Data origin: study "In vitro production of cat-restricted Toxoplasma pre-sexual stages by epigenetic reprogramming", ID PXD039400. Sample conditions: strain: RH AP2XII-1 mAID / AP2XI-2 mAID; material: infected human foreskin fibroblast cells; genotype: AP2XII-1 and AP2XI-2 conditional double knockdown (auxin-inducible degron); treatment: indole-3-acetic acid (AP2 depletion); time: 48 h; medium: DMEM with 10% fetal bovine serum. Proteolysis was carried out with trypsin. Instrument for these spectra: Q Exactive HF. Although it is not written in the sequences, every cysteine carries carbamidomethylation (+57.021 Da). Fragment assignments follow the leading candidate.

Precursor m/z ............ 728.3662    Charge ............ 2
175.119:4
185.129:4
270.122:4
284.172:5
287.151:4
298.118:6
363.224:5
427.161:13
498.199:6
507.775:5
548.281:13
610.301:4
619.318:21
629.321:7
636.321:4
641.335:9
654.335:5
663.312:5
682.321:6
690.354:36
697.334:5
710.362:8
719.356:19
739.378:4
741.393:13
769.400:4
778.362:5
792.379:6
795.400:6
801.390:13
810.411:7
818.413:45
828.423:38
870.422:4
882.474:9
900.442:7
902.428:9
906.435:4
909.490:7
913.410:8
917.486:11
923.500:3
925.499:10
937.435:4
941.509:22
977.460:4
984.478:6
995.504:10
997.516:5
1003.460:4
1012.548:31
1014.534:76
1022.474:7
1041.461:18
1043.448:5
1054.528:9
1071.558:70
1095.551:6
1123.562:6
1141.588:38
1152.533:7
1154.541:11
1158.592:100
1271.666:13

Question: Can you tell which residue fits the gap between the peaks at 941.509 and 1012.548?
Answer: Gap: 71.039 | Match: alanine (A) | Residue mass: 71.037

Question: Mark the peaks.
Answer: 284.172 = y2 | 741.393 = y6 | 828.423 = y7 | 941.509 = y8 | 1012.548 = y9 | 1141.588 = y10 | 810.411 = y7-H2O | 923.500 = y8-H2O | 298.118 = b2-NH3 | 427.161 = b3-NH3 | 498.199 = b4-NH3 | 610.301 = b5-H2O | 697.334 = b6-H2O | 913.410 = b8-H2O | 1041.461 = b9-H2O | 1154.541 = b10-H2O | 287.151 = a2 | 719.356 = parent-H2O 2+

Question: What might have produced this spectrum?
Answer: QWEALSSEQLHK [high]
Looks chimeric with: LALSGPVQAAGQTSR, 2+, precursor 728.40. Ions: 175.119 = y1 | 185.129 = b2 | 548.281 = y5 | 619.318 = y6 | 690.354 = y7 | 818.413 = y8 | 917.486 = y9 | 1014.534 = y10 | 1071.558 = y11 | 1158.592 = y12 | 1271.666 = y13